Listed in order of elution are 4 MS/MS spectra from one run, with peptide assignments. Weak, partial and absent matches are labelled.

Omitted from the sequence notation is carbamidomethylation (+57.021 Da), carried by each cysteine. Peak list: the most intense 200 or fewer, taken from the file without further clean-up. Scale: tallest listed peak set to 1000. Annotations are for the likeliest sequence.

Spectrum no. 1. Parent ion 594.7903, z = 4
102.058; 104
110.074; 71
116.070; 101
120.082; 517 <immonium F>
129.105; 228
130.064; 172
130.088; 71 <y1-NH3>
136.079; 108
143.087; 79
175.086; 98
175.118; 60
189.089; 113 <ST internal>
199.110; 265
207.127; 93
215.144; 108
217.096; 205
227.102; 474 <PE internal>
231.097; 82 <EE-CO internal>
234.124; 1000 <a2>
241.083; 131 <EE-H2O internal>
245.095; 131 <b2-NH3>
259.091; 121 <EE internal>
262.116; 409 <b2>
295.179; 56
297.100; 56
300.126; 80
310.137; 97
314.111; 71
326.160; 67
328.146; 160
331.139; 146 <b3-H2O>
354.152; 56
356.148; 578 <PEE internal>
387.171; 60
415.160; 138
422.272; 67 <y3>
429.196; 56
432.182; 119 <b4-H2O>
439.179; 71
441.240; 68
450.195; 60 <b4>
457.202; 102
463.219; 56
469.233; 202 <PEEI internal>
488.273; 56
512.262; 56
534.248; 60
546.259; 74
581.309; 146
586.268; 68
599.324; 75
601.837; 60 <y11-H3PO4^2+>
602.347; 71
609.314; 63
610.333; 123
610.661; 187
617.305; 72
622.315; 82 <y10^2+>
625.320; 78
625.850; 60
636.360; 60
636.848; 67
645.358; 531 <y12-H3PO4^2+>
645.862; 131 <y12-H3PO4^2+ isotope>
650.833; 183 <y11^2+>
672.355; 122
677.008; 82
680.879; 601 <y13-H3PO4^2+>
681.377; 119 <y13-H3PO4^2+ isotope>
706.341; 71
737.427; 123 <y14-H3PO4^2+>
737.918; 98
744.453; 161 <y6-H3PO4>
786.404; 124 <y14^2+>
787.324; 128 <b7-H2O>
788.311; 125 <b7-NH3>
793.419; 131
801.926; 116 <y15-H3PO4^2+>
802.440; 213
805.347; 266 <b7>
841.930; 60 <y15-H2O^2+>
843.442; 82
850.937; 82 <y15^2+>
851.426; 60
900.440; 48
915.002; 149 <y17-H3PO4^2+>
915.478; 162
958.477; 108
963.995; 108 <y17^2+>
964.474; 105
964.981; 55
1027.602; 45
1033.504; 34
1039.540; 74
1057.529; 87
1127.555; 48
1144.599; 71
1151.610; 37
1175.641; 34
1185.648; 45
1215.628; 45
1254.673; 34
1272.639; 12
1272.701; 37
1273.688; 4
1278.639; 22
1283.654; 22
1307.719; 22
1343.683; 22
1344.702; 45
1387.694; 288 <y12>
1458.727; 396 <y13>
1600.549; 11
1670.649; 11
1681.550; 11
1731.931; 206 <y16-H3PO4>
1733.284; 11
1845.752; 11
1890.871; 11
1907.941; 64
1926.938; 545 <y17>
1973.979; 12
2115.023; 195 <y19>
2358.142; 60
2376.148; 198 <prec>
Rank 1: NFSTPEEIASGTSGRPRS[+79.9663]FKK
Conf.: more likely than not, 80%
Lower-ranked matches: NFSTPEEIASGT[+79.9663]SGRPRSFKK - less likely, 10%; NFSTPEEIASGTS[+79.9663]GRPRSFKK - less likely, 10%
The peaks do not settle the modification site.

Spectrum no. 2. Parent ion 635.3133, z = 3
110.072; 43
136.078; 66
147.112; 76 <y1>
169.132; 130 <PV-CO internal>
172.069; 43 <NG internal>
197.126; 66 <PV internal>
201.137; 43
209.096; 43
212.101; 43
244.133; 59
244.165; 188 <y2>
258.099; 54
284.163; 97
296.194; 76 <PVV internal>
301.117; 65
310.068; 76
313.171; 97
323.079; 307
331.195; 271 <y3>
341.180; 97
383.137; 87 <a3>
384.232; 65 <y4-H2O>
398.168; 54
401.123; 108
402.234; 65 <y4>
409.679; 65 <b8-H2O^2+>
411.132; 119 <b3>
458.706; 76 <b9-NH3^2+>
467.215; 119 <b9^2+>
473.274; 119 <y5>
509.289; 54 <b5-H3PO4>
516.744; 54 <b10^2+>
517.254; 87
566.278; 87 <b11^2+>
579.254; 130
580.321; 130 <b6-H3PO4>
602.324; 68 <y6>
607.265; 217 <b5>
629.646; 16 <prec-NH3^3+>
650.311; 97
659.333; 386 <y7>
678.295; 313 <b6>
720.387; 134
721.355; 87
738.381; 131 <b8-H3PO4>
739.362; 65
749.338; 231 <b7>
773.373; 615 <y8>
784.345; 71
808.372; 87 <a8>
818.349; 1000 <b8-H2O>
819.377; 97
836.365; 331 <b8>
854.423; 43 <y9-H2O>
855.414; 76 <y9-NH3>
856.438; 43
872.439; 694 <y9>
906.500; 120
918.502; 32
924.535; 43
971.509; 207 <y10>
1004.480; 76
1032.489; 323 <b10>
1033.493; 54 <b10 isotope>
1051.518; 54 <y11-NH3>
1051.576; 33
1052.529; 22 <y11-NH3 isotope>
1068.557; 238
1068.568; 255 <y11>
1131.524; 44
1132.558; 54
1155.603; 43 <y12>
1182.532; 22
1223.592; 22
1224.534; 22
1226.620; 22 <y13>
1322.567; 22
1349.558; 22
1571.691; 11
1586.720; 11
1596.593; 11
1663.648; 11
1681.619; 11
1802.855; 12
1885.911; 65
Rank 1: SRS[+79.9663]PVAASPVVNGEAASPK
Conf.: more likely than not, 70%
Lower-ranked matches: S[+79.9663]RSPVAASPVVNGEAASPK - less likely, 30%
The peaks do not settle the modification site.

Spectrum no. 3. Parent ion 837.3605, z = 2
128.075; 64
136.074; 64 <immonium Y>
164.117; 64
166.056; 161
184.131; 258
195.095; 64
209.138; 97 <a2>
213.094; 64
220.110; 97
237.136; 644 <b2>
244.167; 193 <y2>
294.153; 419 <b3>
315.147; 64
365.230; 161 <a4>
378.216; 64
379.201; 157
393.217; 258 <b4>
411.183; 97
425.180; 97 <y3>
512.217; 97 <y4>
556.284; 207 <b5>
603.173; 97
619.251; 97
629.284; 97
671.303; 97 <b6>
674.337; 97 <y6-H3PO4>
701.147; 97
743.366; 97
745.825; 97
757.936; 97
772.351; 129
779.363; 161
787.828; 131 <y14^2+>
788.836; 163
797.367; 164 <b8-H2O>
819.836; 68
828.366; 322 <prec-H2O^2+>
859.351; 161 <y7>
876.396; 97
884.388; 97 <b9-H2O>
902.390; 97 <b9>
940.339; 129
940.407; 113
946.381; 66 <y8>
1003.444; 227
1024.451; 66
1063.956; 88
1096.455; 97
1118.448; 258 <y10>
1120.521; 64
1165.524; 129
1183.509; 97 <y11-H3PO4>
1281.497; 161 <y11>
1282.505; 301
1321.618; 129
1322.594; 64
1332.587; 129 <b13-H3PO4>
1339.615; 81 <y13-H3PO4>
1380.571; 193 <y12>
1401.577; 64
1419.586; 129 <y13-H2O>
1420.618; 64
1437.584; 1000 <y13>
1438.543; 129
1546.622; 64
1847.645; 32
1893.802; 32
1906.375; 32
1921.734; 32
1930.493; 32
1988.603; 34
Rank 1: VHGVYDGSSPYST[+79.9663]PK
Conf.: highly likely, 90%
Lower-ranked matches: VHGVYDGSSPYS[+79.9663]TPK - less likely, 5%
The peaks do not settle the modification site.
Chemical formula: C71H105N18O27P

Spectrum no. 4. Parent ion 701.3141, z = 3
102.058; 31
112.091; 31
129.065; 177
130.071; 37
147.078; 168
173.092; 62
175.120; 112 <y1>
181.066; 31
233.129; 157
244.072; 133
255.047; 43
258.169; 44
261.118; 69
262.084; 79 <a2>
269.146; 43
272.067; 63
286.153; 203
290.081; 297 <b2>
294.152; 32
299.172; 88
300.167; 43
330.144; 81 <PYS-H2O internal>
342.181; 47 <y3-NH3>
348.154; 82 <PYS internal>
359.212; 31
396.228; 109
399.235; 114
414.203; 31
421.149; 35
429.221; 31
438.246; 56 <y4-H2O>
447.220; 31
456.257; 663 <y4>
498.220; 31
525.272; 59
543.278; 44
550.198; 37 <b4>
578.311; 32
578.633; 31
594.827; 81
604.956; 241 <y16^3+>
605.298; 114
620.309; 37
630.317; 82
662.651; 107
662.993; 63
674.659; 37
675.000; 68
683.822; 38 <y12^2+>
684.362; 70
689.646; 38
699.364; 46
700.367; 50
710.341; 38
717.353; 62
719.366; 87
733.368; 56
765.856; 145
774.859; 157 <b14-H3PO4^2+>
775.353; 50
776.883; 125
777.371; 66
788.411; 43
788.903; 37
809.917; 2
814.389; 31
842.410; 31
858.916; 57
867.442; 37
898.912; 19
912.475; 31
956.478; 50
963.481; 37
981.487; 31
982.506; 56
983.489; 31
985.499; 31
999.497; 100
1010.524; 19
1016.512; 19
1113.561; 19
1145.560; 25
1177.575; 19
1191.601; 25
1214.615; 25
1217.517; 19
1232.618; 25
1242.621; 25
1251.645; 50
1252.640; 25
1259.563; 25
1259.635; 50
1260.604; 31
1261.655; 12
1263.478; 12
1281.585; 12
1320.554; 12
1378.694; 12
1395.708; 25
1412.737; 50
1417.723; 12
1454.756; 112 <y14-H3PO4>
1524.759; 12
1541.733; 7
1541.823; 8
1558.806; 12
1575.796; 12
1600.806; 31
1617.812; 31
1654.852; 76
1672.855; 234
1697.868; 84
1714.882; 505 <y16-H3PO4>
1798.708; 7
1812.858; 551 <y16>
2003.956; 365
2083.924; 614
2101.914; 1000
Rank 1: ECPYSVGGRPGRYS[+79.9663]PPSR
Conf.: highly likely, 90%
Chemical formula: C86H133N28O30PS

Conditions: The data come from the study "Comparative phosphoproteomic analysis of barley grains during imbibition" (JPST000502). Sample conditions: organism: Hordeum vulgare; strain: Golden Promise; material: embryo; extract: phosphopeptide enrichment (HAMMOC, titania). The proteins had been digested by trypsin. The instrument in this experiment was TripleTOF 5600.